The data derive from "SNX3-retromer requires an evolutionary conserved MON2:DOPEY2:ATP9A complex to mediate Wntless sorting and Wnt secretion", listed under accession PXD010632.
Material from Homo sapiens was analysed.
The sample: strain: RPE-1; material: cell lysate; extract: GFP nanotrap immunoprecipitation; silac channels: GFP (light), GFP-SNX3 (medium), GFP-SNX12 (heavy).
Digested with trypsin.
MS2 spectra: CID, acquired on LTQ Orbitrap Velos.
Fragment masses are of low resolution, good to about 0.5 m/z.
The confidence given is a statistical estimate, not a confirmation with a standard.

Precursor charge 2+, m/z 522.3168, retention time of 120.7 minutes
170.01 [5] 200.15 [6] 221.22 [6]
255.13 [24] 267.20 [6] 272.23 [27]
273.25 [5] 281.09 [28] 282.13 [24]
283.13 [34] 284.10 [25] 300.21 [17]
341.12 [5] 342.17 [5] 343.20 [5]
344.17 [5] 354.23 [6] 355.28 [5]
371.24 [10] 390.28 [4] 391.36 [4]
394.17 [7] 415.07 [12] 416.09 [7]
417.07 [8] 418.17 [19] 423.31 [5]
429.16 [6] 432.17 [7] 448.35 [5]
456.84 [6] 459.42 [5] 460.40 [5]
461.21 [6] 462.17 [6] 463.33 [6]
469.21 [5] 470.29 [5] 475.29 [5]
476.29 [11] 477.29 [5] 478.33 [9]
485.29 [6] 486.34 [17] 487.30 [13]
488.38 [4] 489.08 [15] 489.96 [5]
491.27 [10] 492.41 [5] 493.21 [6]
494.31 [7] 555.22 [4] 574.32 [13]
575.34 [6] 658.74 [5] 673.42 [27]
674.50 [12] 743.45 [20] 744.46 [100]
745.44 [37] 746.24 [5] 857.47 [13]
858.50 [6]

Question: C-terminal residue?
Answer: Lysine [K].

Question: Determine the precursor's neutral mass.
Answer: M = (m/z − 1.00728) × 2 = 1042.619 Da.

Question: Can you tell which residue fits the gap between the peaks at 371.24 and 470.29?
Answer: The two peaks differ by 99.05; this matches valine (V), residue mass 99.07.

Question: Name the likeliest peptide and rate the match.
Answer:
  WLAVLYFK(+4.03), 0.99

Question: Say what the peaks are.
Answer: 461.21 -> y3 | 574.32 -> y4 | 673.42 -> y5 | 744.46 -> y6 | 857.47 -> y7 | 300.21 -> b2 | 371.24 -> b3 | 470.29 -> b4 | 281.09 -> y2-NH3 | 272.23 -> a2 | 575.34 -> y4 13C | 674.50 -> y5 13C | 745.44 -> y6 13C | 858.50 -> y7 13C

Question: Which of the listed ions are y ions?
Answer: y3, y4, y5, y6 and y7.

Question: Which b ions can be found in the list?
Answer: b2, b3 and b4.